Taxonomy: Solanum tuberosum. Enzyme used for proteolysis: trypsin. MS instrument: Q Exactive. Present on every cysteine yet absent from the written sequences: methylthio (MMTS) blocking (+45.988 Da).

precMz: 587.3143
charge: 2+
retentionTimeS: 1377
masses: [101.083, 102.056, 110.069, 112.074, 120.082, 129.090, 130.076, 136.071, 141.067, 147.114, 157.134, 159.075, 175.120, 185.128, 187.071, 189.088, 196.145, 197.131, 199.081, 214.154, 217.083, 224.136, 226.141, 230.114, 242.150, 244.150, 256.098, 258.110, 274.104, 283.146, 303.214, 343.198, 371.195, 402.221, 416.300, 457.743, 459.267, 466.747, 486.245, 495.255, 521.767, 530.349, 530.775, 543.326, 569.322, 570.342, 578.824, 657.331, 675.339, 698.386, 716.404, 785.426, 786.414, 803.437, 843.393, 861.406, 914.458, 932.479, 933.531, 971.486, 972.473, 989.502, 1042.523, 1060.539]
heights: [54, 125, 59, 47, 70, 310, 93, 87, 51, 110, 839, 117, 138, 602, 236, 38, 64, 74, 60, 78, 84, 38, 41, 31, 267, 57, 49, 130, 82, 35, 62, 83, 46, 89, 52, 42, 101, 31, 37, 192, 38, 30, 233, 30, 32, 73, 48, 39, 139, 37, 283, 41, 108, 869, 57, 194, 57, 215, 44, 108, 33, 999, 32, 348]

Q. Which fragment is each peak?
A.
- 147.114: y1 +K
- 303.214: y2 +R
- 416.300: y3 +L
- 530.349: y4 +N
- 716.404: y6 +EG
- 803.437: y7 +S
- 402.221: y7 2+
- 932.479: y8 +E
- 466.747: y8 2+
- 989.502: y9 +G
- 495.255: y9 2+
- 1060.539: y10 +A
- 530.775: y10 2+
- 185.128: b2 +LA
- 242.150: b3 +G
- 371.195: b4 +E
- 570.342: y5-NH3
- 698.386: y6-H2O
- 785.426: y7-H2O
- 786.414: y7-NH3
- 914.458: y8-H2O
- 457.743: y8-H2O 2+
- 971.486: y9-H2O
- 972.473: y9-NH3
- 486.245: y9-H2O 2+
- 1042.523: y10-H2O
- 521.767: y10-H2O 2+
- 224.136: b3-H2O
- 157.134: a2
- 214.154: a3
- 343.198: a4
- 159.075: internal GE-CO
- 187.071: internal GE
- 189.088: internal ES-CO
- 217.083: internal ES
- 258.110: internal AGE
- 274.104: internal GES
- 102.056: imm. E

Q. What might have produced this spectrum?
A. LAGESEGNLRK (high)

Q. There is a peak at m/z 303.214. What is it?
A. What appears at m/z 303.214 is y2, namely the last 2 residues (RK), charge 1+.